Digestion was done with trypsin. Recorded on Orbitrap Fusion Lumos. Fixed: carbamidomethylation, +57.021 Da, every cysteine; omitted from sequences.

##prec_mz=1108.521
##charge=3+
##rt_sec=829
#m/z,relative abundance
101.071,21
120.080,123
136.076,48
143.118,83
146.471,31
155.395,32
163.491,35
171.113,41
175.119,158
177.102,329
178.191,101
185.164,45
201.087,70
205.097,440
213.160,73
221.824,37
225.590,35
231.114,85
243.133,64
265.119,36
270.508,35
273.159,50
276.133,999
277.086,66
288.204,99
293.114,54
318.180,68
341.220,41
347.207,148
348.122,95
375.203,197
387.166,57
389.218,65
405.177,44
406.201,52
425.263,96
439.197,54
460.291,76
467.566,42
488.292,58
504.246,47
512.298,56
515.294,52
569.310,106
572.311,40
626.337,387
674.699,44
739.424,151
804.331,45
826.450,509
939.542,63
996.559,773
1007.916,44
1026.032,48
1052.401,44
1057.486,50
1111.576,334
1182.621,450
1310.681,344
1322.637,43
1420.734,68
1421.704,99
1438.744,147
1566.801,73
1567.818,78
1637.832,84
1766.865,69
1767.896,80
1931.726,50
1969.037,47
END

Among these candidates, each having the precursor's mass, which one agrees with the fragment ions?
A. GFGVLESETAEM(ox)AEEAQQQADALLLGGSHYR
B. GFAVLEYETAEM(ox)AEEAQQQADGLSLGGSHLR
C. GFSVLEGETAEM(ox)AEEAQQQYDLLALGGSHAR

Choice B, GFAVLEYETAEM(ox)AEEAQQQADGLSLGGSHLR. b and y ion matches: 2 for A, 22 for B and 2 for C.

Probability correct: 0.99
Peak identities:
175.119,y1
288.204,y2
425.263,y3
512.298,y4
569.310,y5
626.337,y6
739.424,y7
826.450,y8
939.542,y9
996.559,y10
1111.576,y11
1182.621,y12
1310.681,y13
1438.744,y14
1566.801,y15
1637.832,y16
1766.865,y17
1057.486,y20(2+)
205.097,b2
276.133,b3
375.203,b4
488.292,b5
1420.734,y14-H2O
1421.704,y14-NH3
177.102,a2
347.207,a4
460.291,a5
143.118,int AV-CO
171.113,int AV
185.164,int VL-CO
201.087,int AE
213.160,int VL
243.133,int LE
265.119,int EY-CO
277.086,int EM(ox)
293.114,int EY
318.180,int FAV
348.122,int AEM(ox)
101.071,imm Q
120.080,imm F
136.076,imm Y
1567.818,y15 13C